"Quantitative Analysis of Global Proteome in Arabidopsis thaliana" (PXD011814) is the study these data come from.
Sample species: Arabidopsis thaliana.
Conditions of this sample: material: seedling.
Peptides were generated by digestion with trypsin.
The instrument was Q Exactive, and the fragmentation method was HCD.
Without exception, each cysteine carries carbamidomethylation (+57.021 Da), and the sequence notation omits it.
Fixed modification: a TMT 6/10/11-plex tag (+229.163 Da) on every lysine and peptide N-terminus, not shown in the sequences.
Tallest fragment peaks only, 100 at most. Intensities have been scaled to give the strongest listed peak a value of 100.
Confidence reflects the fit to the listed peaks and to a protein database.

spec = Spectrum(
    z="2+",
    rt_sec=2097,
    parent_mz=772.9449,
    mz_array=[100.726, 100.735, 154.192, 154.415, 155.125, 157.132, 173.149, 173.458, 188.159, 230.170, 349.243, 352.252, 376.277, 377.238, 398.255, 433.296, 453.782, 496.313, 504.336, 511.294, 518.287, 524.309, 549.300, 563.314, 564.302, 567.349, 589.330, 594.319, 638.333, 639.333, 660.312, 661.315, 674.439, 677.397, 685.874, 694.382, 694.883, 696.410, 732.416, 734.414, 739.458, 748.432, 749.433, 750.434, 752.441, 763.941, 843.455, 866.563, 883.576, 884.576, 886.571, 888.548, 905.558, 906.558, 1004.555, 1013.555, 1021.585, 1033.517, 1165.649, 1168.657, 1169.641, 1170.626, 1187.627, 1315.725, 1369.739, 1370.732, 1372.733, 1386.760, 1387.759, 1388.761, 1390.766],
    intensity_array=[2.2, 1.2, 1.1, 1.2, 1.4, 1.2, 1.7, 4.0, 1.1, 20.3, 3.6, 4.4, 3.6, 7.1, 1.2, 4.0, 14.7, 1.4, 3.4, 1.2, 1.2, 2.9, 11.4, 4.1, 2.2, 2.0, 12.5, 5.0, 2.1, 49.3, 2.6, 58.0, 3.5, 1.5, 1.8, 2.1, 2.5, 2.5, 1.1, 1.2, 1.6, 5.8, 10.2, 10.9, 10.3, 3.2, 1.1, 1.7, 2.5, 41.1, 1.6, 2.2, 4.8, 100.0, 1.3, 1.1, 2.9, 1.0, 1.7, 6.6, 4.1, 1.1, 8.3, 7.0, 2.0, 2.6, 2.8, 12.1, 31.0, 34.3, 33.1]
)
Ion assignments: tag ion 230.170, a1 349.243, y1 376.277, b1 377.238, y2 433.296, a2 496.313, y3 504.336, y8²⁺ 511.294, b2 524.309, b3 661.315, y5 674.439, parent-H2O²⁺ 763.941, y7 884.576, y8-NH3 1004.555, y8 1021.585, y9 1168.657
Top hit: FFDPLGLAGK, carrying a sodium ion in place of a proton (+21.982 Da) at an undetermined site (fairly confident)
Precursor neutral mass: 1543.875 Da